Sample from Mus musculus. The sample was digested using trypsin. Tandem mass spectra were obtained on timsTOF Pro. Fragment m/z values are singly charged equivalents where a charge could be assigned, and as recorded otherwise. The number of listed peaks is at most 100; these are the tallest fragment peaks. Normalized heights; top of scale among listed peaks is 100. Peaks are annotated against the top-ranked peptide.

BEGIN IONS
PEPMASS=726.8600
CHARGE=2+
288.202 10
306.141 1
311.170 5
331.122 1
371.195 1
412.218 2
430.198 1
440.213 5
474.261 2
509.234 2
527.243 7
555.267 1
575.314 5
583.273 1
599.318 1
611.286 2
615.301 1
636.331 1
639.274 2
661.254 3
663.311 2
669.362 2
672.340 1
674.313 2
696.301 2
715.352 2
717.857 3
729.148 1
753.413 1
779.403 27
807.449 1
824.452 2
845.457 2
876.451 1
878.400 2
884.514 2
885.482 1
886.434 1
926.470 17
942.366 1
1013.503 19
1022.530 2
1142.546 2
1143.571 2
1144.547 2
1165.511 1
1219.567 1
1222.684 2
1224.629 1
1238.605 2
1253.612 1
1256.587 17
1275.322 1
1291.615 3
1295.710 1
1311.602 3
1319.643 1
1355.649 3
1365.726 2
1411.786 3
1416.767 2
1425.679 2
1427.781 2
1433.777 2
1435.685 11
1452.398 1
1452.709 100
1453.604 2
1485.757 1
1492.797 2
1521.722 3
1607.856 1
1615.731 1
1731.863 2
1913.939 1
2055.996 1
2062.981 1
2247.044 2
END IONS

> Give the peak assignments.
  288.202 y_2 +LR
  474.261 y_4 +AD
  575.314 y_5 +T
  779.403 y_7 +GF
  926.470 y_8 +F
  1013.503 y_9 +S
  1142.546 y_10 +E
  1256.587 y_11 +N
  1355.649 y_12 +V
  311.170 b_3 +PVN
  440.213 b_4 +E
  527.243 b_5 +S
  674.313 b_6 +F
  878.400 b_8 +GF
  1165.511 b_11 +TAD
  509.234 b_5-H2O
  412.218 a_4
  717.857 prec-H2O(2+)
  1452.709 prec
  331.122 int. NES

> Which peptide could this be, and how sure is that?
{"PVNESFGFTADLR": "99%"}

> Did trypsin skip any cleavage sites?
None.